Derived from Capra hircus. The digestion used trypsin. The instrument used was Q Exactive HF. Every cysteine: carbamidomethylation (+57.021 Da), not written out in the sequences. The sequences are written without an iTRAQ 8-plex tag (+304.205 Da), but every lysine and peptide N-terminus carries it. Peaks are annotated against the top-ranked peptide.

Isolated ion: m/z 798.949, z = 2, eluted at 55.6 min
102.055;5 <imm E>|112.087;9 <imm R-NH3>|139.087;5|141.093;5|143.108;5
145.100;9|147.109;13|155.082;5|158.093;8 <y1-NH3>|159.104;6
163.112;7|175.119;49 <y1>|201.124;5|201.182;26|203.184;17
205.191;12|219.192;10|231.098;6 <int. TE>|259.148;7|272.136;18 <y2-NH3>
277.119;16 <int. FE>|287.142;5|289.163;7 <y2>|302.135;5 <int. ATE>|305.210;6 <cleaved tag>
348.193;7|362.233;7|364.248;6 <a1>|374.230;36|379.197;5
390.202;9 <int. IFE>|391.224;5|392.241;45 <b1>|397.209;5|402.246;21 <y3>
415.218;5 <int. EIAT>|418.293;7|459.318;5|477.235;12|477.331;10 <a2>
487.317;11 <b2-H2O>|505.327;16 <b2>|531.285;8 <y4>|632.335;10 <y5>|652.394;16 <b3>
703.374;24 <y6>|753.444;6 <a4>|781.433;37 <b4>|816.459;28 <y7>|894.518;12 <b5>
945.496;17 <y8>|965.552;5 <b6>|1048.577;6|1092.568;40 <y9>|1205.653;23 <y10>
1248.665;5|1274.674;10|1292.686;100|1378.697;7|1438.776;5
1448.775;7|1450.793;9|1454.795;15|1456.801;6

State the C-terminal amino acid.
Arginine, i.e. R.

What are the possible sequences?
#1 SIFEIATELNR [confident]

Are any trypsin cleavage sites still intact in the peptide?
The peptide contains none.

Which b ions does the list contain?
b1, b2, b3, b4, b5 and b6.

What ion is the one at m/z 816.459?
The peak at m/z 816.459 is the ion y7, which here means the last 7 residues (IATELNR), charge 1+.

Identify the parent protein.
Dihydrolipoamide acetyltransferase component of pyruvate dehydrogenase complex (A0A8C2S1Y8), residues 381 to 391.